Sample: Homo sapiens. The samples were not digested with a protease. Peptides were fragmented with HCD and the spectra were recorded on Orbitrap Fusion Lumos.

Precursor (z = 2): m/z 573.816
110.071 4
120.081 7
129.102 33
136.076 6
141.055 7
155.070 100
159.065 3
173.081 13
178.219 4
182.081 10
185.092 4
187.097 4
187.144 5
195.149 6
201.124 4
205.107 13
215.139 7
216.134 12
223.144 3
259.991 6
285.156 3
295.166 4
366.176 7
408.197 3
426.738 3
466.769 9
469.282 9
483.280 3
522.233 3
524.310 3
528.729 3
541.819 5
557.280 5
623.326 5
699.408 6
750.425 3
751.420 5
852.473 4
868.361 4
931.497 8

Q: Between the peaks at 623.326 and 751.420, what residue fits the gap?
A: The interval measures 128.094 and matches lysine (K), residue mass 128.095.

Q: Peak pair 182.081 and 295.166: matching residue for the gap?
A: The gap is 113.085, which matches leucine or isoleucine (L/I), residue mass 113.084.

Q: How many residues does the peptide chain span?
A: 9 residues.

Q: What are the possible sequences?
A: SKM(+15.99)FLKTIY
Probability: 0.99
Competing matches: none found

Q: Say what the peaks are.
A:
- 216.134: b2
- 182.081: y1
- 931.497: y7
- 120.081: Imm-F
- 136.076: Imm-Y
- 623.326: b5
- 541.819: p-64^2
- 751.420: b6
- 852.473: b7
- 295.166: y2
- 483.280: b8^2
- 426.738: b7^2
- 408.197: int. M(+15.99)FL
- 524.310: y4

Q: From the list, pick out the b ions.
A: b2, b5, b6, b7 and b8.

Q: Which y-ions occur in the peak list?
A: y1, y2, y4 and y7.

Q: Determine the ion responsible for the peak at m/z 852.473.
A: The ion b7 gives the peak at m/z 852.473; it corresponds to the first 7 residues (SKMFLKT), charge 1+.